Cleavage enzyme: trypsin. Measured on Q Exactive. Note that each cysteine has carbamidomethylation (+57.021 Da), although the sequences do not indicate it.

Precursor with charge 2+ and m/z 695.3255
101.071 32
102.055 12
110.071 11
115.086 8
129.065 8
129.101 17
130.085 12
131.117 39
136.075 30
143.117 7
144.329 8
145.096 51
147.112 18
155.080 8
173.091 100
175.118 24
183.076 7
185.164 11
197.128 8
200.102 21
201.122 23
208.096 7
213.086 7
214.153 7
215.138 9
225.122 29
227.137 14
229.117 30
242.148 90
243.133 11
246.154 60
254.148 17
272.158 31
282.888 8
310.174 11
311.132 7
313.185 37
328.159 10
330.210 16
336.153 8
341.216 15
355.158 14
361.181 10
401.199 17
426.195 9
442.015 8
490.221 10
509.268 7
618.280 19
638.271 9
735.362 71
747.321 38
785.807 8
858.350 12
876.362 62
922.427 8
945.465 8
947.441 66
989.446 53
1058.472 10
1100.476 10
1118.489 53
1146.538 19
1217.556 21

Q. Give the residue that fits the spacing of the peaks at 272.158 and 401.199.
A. That is a gap of 129.041, so it matches glutamate (E) (residue mass 129.043).

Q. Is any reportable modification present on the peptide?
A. No, there is none to report.

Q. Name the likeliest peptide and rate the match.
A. TAVELEEQEDAR [99%]

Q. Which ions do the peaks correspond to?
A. 173.091 is b(2); 876.362 is y(7); 246.154 is y(2); 989.446 is y(8); 1118.489 is y(9); 145.096 is a(2); 747.321 is y(6); 101.071 is imm. Q; 272.158 is b(3); 229.117 is int(VE); 225.122 is int(EL-H2O); 175.118 is y(1); 201.122 is int(VE-CO); 1217.556 is y(10); 618.280 is y(5); 254.148 is b(3)-H2O; 401.199 is b(4); 858.350 is y(7)-H2O; 102.055 is imm. E; 243.133 is int(EL); 490.221 is y(4); 1100.476 is y(9)-H2O; 361.181 is y(3); 215.138 is int(EL-CO); 155.080 is b(2)-H2O
Looks chimeric with: IQAQPDPEQAYK (2+, m/z 694.35): 147.112 is y(1); 242.148 is b(2); 310.174 is y(2); 313.185 is b(3); 509.268 is y(4); 735.362 is y(6); 947.441 is y(8); 1146.538 is y(10)